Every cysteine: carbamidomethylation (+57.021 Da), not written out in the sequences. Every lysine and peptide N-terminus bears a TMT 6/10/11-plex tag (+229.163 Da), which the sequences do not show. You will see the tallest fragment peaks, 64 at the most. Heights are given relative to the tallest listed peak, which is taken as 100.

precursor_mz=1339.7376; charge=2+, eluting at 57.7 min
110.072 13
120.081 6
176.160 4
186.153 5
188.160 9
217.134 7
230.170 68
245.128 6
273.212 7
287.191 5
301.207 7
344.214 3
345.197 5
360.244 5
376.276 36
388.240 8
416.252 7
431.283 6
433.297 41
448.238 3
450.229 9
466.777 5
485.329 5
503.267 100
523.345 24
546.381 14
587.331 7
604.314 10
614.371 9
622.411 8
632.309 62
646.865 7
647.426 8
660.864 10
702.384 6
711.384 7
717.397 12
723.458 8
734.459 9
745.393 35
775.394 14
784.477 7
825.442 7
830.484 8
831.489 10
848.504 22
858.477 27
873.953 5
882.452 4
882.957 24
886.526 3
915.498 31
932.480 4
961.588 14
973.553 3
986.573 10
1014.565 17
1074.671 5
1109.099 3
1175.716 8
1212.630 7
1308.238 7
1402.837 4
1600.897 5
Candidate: GTDELLGVM[Oxidation]DQVTIINSTLGK - 0.99
Modifications: oxidation on M9; Calculated mass: 2677.4614 Da; Share of listed intensity explained: 66%; Cleavages seen: 18 of 20; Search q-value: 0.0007; Protein: 2-amino-3-ketobutyrate coenzyme A ligase, mitochondrial (Gcat, O88986); Order taken from the database: M9-D10, Q11-V12
Fragment matches:
tag ion	230.170
b1	287.191
a2	360.244
y1	376.276
b2	388.240
y2	433.297
b3	503.267
y3	546.381
a4	604.314
b4	632.309
y4	647.426
a5	717.397
y5	734.459
b5	745.393
a6	830.484
y6	848.504
b6	858.477
b7	915.498
y7	961.588
a8	986.573
b8	1014.565
y8	1074.671
y9	1175.716
b10-CH4SO	1212.630
y11	1402.837

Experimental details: This sample is of Mus musculus origin. Sample conditions: strain: C57BL/6 background; material: tibialis anterior muscle; health: mixed: healthy and Duchenne muscular dystrophy models; time: 80 weeks of age; multiplexed genotypes: wild type, mdx, mdx52 (3 mice each); fraction: IEF fraction 14. The protein sample was treated with trypsin for digestion. Spectra from Q Exactive, fragmentation method HCD.